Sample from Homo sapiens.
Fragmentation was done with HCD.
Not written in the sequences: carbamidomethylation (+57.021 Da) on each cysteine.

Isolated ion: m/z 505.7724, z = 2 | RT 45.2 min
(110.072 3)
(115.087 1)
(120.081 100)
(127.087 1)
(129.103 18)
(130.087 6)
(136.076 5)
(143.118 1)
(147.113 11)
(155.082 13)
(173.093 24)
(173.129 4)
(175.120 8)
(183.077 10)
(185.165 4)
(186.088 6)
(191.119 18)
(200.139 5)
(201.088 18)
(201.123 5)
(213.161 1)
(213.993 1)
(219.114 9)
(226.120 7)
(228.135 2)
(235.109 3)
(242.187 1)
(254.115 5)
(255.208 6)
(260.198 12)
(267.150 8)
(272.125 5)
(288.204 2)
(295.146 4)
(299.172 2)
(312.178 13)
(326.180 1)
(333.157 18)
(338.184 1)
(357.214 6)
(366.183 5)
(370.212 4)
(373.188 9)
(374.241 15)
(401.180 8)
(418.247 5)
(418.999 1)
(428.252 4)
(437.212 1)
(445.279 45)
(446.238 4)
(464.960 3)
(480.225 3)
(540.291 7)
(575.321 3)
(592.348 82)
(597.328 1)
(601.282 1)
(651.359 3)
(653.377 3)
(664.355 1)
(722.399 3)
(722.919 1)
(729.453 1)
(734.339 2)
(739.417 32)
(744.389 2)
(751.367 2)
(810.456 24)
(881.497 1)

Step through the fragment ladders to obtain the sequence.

Converting the precursor at m/z 505.7724 (2+) to neutral mass gives 1009.530 Da.

We read the y series from the C-terminus, starting from water plus a proton (19.018):
y1 147.113: +128.095 = K
y2 260.198: +113.085 = L/I
y3 374.241: +114.043 = N
y4 445.279: +71.038 = A
y5 592.348: +147.069 = F
y6 739.417: +147.069 = F
y7 810.456: +71.039 = A
y8 881.497: +71.041 = A
Between the last y ion and the whole peptide (MH+): 129.04 = E

From a start of one proton (1.007), the b ions read from the N-terminal end:
b2 201.088: +200.081 = possibly A + E (order not shown)
b3 272.125: +71.037 = A

Record: peptide EAAFFANLK, matched; mass 1009.523 Da, calculated. These steps cannot tell L from I.

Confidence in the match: almost certain, 99%
Labelled peaks:
- immonium F, 120.081
- y1-H2O, 129.103
- y1-NH3, 130.087
- y1, 147.113
- a2, 173.093
- b2-H2O, 183.077
- int(AN), 186.088
- int(AF-CO), 191.119
- int(NL-CO), 200.139
- b2, 201.088
- int(AF), 219.114
- int(NL), 228.135
- y2-H2O, 242.187
- b3-H2O, 254.115
- y2, 260.198
- int(FF-CO), 267.150
- b3, 272.125
- int(FF), 295.146
- int(ANL), 299.172
- int(FAN), 333.157
- y3-NH3, 357.214
- int(AFF), 366.183
- y6²⁺, 370.212
- y3, 374.241
- b4-H2O, 401.180
- y4-NH3, 428.252
- y4, 445.279
- int(FFAN), 480.225
- y5-NH3, 575.321
- y5, 592.348
- y6, 739.417
- y7, 810.456
- y8, 881.497